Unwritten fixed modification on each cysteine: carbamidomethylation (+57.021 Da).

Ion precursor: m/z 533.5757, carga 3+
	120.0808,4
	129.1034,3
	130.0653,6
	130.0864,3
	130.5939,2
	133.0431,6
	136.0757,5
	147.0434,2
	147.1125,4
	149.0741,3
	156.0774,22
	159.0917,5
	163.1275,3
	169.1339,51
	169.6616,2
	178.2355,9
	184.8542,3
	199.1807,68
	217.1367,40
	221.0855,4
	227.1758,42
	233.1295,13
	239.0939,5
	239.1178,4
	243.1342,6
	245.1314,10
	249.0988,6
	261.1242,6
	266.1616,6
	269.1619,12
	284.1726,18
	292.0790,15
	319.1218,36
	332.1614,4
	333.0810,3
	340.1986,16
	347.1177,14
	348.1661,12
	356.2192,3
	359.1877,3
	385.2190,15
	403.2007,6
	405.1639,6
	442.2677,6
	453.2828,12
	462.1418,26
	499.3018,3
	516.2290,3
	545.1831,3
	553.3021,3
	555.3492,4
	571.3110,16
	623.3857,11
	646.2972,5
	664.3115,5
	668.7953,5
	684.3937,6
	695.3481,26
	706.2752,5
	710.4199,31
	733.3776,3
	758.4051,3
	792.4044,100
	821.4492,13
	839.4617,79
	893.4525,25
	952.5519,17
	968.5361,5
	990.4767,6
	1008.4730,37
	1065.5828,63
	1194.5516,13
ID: LMCWDTPYFTHK
Estimated confidence: near certain, 99%
PTMs: only the fixed ones; Chemical formula: C74H103N17O19S2; Backbone bonds with an ion: 9 of 11; Precursor neutral mass: 1597.705 Da
Ions assigned: 147.1125: y(1) +K | 284.1726: y(2) +H | 385.2190: y(3) +T | 695.3481: y(5) +YF | 792.4044: y(6) +P | 893.4525: y(7) +T | 1008.4730: y(8) +D | 1194.5516: y(9) +W | 245.1314: b(2) +LM | 405.1639: b(3) +C | 706.2752: b(5) +WD | 129.1034: y(1)-18 | 130.0864: y(1)-17 | 266.1616: y(2)-18 | 990.4767: y(8)-18 | 668.7953: y(10)-18^2 | 217.1367: a(2) | 462.1418: internal CWD | 646.2972: internal PYFTH | 120.0808: imm. F | 133.0431: imm. C(cam) | 136.0757: imm. Y | 159.0917: imm. W

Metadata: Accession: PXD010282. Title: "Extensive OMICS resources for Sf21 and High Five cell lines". Organisms in this study: Spodoptera frugiperda and Trichoplusia ni. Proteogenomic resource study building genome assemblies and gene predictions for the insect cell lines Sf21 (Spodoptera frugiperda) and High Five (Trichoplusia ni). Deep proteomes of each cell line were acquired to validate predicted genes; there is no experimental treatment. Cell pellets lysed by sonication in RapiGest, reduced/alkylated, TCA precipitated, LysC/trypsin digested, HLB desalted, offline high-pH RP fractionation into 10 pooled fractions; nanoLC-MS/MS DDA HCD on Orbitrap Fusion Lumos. Sample conditions: strain: High Five; material: cells; extract: tryptic peptides, high pH reversed-phase prefractionated; method: MaxQuant Andromeda peak list, HCD FTMS. Protein cleavage by trypsin. Where isotope peaks gave a fragment's charge, it was converted to its singly charged m/z.